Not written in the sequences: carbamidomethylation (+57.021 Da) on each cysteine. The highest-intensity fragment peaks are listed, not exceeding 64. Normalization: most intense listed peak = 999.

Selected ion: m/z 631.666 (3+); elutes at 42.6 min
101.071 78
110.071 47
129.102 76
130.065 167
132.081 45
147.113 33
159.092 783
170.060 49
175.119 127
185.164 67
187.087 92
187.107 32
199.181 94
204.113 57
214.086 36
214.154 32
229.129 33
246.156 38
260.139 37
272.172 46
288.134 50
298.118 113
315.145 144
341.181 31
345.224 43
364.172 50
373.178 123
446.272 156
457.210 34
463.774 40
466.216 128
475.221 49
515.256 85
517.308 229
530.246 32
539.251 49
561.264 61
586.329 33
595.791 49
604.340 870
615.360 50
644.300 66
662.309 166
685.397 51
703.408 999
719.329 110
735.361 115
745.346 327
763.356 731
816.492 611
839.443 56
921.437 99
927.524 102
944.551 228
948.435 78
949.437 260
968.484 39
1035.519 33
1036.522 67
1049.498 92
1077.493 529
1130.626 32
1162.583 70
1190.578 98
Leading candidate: RDTSTTTWQIVSATVAR
Estimated probability: 99%
Formula: C80H133N25O28 | Monoisotopic mass: 1891.9752 Da | Explained intensity: 82% | Bond coverage: 12 of 16 | Source protein: Titin (TTN, Q8WZ42) | Position in protein: 23208-23224 | Protein's organism: Homo sapiens | Neutral mass: 1891.976 Da | Order taken from the database: R1-T5
Interpreted peaks: 703.408 y7, 604.340 y6, 159.092 imm W, 763.356 b7, 816.492 y8, 1077.493 b9, 745.346 b7-18, 949.437 b8, 517.308 y5, 944.551 y9, 662.309 b6, 446.272 y4, 315.145 internal WQ, 466.216 b8-18^2, 175.119 y1, 735.361 a7, 927.524 y9-17, 921.437 a8, 1190.578 b10, 1049.498 a9, 101.071 imm Q, 1162.583 a10, 644.300 b6-18, 561.264 b5, 685.397 y7-18, 288.134 internal TW, 539.251 b9^2, 595.791 b10^2, 475.221 b8^2, 345.224 y3, 463.774 y9-18^2, 246.156 y2, 260.139 internal TW-28, 586.329 y6-18, 229.129 y2-17, 530.246 b9-18^2, 187.107 internal VS, 1130.626 y10

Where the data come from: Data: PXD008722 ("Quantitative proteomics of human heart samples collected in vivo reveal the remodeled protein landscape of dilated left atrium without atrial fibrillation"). Source organism: Homo sapiens. Experimental condition: material: right atrium biopsy; clinical group: mitral valve regurgitation; fraction: 5. The proteins underwent trypsin digestion. Fragmentation by HCD; spectra measured on Q Exactive.